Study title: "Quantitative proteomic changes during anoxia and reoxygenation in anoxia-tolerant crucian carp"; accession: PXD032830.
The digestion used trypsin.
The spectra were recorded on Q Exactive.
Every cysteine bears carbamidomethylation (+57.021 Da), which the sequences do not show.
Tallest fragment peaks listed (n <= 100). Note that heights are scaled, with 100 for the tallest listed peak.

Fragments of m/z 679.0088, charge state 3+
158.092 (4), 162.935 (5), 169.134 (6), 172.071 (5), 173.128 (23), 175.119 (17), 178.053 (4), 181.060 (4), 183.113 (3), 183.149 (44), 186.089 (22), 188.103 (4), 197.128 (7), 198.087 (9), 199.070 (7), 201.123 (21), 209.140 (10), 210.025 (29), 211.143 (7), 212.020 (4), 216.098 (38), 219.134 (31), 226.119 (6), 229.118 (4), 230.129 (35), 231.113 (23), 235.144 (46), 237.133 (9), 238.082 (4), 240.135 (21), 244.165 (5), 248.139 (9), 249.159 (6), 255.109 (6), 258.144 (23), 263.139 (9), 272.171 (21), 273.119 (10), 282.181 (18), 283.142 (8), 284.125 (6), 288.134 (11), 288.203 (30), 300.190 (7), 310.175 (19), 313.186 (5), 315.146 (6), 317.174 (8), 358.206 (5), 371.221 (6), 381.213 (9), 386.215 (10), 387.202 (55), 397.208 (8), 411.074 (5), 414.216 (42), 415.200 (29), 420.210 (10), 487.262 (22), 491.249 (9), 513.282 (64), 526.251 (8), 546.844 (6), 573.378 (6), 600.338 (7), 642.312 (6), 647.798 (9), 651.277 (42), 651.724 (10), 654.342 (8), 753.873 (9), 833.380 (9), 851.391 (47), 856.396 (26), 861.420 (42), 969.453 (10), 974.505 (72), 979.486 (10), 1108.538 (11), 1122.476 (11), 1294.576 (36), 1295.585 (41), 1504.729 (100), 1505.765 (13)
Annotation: 420.210 is y4, 491.249 is y5 +A, 651.277 is y6 +C, 851.391 is y8 +TV, 979.486 is y9 +K, 1108.538 is y10 +E, 1294.576 is y12 +GE, 647.798 is y12++, 1504.729 is y14 +PI, 258.144 is y2-H2O, 833.380 is y8-H2O, 315.146 is b3-H2O, 414.216 is b4-H2O, 415.200 is b4-NH3, 513.282 is b5-H2O, 248.139 is a2, 198.087 is internal-AGS-H2O, 216.098 is internal-AGS, 397.208 is internal-PIGE, 526.251 is internal-PIGEE, 654.342 is internal-PIGEEK, 1295.585 is y12 iso1
Top candidate: QFGVVPIGEEKTVCAGSEK
Confidence: fairly confident
PTMs: only the fixed ones
Monoisotopic mass: 2034.0092 Da
Precursor mass error: -2.3 ppm
Matched intensity: 39%
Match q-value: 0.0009
Observed mass: 2034.005 Da